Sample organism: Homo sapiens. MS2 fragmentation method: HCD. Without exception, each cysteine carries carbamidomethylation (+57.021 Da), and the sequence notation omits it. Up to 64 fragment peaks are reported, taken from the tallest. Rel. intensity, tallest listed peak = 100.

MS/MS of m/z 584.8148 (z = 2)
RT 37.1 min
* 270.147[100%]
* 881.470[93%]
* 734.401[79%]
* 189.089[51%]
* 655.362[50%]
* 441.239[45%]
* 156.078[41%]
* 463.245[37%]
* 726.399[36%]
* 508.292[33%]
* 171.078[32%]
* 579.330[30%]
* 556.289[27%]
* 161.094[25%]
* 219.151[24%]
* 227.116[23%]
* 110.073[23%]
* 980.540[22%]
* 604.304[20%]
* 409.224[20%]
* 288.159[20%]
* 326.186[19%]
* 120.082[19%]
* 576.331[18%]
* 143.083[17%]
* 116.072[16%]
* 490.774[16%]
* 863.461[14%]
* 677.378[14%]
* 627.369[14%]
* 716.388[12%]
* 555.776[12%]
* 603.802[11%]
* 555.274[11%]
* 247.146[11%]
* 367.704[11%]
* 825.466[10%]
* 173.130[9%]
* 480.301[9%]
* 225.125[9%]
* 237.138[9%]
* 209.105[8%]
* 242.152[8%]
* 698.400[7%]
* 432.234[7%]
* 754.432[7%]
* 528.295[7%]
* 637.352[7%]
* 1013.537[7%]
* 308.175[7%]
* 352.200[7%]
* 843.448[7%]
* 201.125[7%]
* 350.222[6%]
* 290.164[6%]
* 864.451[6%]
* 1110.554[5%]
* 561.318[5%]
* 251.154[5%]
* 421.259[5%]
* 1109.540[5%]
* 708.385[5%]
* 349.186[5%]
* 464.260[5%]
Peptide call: STVFGTLHVAH (99%)
Formula: C53H81N15O15; Theoretical neutral mass: 1167.6037 Da; Precursor mass error: +9.7 ppm; Intensity explained: 68%; Protein's organism: Homo sapiens; Measured neutral mass: 1167.615 Da
What each peak is:
* 270.147[100%] "b3-H2O"
* 881.470[93%] "y8"
* 734.401[79%] "y7"
* 189.089[51%] "b2"
* 655.362[50%] "none"
* 441.239[45%] "y8++"
* 156.078[41%] "y1"
* 463.245[37%] "y4"
* 726.399[36%] "none"
* 508.292[33%] "none"
* 171.078[32%] "b2-H2O"
* 579.330[30%] "none"
* 556.289[27%] "none"
* 161.094[25%] "a2"
* 219.151[24%] "int. VF-CO"
* 227.116[23%] "y2"
* 110.073[23%] "imm(H)"
* 980.540[22%] "y9"
* 604.304[20%] "none"
* 409.224[20%] "int. GTLH"
* 288.159[20%] "b3"
* 326.186[19%] "y3"
* 120.082[19%] "imm(F)"
* 576.331[18%] "y5"
* 143.083[17%] "none"
* 116.072[16%] "none"
* 490.774[16%] "y9++"
* 863.461[14%] "y8-H2O"
* 677.378[14%] "y6"
* 627.369[14%] "none"
* 716.388[12%] "y7-H2O"
* 555.776[12%] "none"
* 603.802[11%] "none"
* 555.274[11%] "none"
* 247.146[11%] "int. VF"
* 367.704[11%] "y7++"
* 825.466[10%] "none"
* 173.130[9%] "int. TV-CO"
* 480.301[9%] "none"
* 225.125[9%] "none"
* 237.138[9%] "int. HV"
* 209.105[8%] "y2-H2O"
* 242.152[8%] "none"
* 698.400[7%] "none"
* 432.234[7%] "y8-H2O++"
* 754.432[7%] "none"
* 528.295[7%] "none"
* 637.352[7%] "none"
* 1013.537[7%] "none"
* 308.175[7%] "y3-H2O"
* 352.200[7%] "int. TLH"
* 843.448[7%] "b8"
* 201.125[7%] "int. TV"
* 350.222[6%] "int. LHV"
* 290.164[6%] "none"
* 864.451[6%] "none"
* 1110.554[5%] "none"
* 561.318[5%] "none"
* 251.154[5%] "int. LH"
* 421.259[5%] "int. LHVA"
* 1109.540[5%] "none"
* 708.385[5%] "none"
* 349.186[5%] "none"
* 464.260[5%] "none"